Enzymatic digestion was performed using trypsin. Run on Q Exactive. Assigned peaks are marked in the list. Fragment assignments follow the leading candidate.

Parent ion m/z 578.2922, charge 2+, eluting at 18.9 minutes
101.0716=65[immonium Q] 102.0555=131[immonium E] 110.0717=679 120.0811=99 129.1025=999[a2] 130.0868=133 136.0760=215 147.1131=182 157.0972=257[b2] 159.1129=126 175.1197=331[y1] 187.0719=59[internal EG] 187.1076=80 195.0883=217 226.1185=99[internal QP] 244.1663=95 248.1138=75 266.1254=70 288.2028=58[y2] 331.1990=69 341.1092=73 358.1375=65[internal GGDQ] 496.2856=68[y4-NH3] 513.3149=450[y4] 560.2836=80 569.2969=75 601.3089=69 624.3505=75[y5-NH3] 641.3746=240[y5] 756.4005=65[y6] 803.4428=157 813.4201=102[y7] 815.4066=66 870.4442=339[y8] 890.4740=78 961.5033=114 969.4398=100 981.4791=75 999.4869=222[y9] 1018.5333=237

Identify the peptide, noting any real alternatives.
{"GVEGGDQPQIR": "near certain, 99%"}

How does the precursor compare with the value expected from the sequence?
The calculated m/z is 578.2913, so the error is +1.6 ppm.

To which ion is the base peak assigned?
That peak, m/z 129.1025, is a2: the first 2 residues (GV), charge 1+, minus CO.